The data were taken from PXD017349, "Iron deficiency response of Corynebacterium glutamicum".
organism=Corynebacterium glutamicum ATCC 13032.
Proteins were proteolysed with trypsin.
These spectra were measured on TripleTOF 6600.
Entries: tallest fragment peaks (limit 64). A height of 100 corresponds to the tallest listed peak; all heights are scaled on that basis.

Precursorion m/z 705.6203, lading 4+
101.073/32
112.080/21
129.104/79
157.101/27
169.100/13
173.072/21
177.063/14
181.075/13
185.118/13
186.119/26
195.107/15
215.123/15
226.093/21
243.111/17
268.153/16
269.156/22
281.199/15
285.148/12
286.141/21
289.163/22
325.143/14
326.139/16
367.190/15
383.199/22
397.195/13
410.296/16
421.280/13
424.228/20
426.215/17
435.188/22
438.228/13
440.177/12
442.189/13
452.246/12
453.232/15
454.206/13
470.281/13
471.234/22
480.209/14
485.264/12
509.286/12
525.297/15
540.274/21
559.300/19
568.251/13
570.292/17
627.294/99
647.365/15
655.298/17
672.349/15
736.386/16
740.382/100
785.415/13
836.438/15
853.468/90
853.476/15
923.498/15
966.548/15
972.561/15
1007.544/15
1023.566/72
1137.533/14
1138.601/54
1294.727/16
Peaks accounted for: 289.16 [y3 +GGR], 426.22 [y4 +H], 540.27 [y5 +N], 627.29 [y6 +S], 740.38 [y7 +L], 853.47 [y8 +I], 966.55 [y9 +L], 1023.57 [y10 +G], 1138.60 [y11 +D], 836.44 [y8-NH3], 129.10 [a2], 243.11 [int(QN)], 286.14 [int(DGL)]
Suggested sequence: GVQNVEDSVKLLDQGVDGLILSNHGGR (strong)
PTMs: none; Molecular formula: C119H199N37O42; Calculated mass: 2818.4573 Da; Error: -1.9 ppm; Matched intensity: 43%; Bonds covered: 9 of 26; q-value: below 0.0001; Protein match: L-lactate dehydrogenase (FMN-dependent) and related alpha-hydroxy acid dehydrogenases (Cgl2918, Q8NLM3); Position in protein: 262-288; Taxon: Corynebacterium glutamicum; Observed mass: 2818.452 Da; Residues the ladder does not order: G1-V16, G25-R27